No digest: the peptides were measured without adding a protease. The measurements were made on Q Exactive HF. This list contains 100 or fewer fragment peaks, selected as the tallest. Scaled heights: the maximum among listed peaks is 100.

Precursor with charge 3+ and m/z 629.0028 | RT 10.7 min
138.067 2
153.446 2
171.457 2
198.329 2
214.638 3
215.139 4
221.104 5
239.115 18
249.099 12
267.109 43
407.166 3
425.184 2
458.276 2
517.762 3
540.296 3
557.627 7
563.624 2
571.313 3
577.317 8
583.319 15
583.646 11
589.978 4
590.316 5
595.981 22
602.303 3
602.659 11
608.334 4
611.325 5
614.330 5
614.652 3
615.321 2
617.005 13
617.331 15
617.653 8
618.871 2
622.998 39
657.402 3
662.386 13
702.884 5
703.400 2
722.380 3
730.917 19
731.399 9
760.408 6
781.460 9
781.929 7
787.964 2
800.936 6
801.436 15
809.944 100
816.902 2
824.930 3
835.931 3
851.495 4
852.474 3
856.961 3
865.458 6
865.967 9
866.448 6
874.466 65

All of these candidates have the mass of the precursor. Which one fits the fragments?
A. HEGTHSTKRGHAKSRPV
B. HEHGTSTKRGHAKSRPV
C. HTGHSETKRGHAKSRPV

Answer A: HEGTHSTKRGHAKSRPV.

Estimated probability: 99%
Ions assigned: y2 (215.139) | a2 (239.115) | b2-H2O (249.099) | b2 (267.109) | b4-H2O (407.166) | b4 (425.184) | y4 (458.276) | b9++ (517.762) | y16+++ (583.319) | y11++ (618.871) | precursor-H2O+++ (622.998) | y6 (657.402) | y12++ (662.386) | y13++ (730.917) | y15-H2O++ (800.936) | y15-NH3++ (801.436) | y15++ (809.944) | b15++ (835.931) | y8 (851.495) | y16-H2O++ (865.458) | y16-NH3++ (865.967) | y16++ (874.466)